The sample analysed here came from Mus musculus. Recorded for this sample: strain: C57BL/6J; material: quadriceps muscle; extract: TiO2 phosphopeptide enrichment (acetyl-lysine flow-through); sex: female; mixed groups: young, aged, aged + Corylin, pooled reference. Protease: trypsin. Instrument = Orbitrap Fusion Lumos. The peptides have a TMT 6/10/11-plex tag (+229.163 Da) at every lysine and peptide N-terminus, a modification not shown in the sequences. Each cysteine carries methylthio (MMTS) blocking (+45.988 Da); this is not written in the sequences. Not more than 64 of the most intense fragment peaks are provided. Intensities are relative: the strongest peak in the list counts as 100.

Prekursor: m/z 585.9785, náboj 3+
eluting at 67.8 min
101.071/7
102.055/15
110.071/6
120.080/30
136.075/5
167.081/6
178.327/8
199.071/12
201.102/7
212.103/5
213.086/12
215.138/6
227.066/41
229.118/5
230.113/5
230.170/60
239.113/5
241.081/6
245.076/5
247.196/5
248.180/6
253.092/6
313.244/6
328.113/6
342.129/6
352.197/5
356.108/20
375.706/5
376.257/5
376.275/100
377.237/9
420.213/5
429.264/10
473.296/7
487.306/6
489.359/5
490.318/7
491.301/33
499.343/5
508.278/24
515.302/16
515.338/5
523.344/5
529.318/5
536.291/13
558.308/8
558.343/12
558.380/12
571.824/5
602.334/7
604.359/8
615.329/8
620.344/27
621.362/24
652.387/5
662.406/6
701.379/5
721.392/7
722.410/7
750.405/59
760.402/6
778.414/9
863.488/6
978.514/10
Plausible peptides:
1. FMIELDGTEN[+0.9840]K | almost certain
Modified residues: deamidation on N10; Calculated mass: 1754.9166 Da; Matched intensity: 61%; Bonds covered: 10 of 10; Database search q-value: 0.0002; Protein: Beta-enolase (Eno3, P21550); Residues: 93-103
Labelled peaks:
* 376.275 = y1
* 230.170 = tag ion
* 750.405 = b4
* 227.066 = internal EN[+0.9840]-H2O
* 491.301 = y2
* 120.080 = F immonium
* 620.344 = y3
* 621.362 = b3
* 508.278 = b2
* 102.055 = E immonium
* 978.514 = b6
* 377.237 = b1
* 778.414 = y5
* 722.410 = a4
* 602.334 = y3-H2O
* 721.392 = y4
* 863.488 = b5
* 760.402 = y5-H2O
* 245.076 = internal EN[+0.9840]
* 229.118 = internal LD
* 352.197 = y4-H2O++